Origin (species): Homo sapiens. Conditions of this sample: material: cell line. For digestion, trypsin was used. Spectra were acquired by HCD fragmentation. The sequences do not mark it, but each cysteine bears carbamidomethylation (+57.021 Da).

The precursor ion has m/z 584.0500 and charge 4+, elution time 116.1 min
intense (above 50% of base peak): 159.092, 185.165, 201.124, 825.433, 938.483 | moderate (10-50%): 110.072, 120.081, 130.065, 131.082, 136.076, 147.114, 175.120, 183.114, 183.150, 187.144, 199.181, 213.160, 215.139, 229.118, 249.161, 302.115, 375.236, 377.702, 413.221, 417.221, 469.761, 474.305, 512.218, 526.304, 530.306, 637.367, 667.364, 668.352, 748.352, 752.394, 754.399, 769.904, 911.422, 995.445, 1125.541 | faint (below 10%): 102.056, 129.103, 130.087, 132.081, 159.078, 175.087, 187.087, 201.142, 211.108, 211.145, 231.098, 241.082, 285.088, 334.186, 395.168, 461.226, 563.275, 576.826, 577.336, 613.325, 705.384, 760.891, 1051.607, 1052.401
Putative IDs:
- LVEQHGTDDWTLIASHLQNR [99%]
PTMs: none
Molecular formula: C101H157N31O33
Precursor mass error: +6.4 ppm
Explained intensity: 47%
Bonds covered: 11 of 19
Measured neutral mass: 2332.171 Da
What each peak is:
185.165  a2
159.092  imm W
825.433  y7
754.399  y6
213.160  b2
110.072  imm H
530.306  y4
469.761  y8++
302.115  DW internal
187.144  TL-CO internal
175.120  y1
413.221  y7++
995.445  b9
131.082  GT-CO internal
667.364  y5
377.702  y6++
215.139  TL internal
417.221  y3
526.304  y9++
1051.607  y9
334.186  y5++
576.826  y10++
102.056  imm E
159.078  GT internal
395.168  EQH internal
Apparently also in the isolation window: EVWDYVTVR/2 at m/z 583.80, with b2 229.118, y3 375.236, y4 474.305, y5 637.367, y6 752.394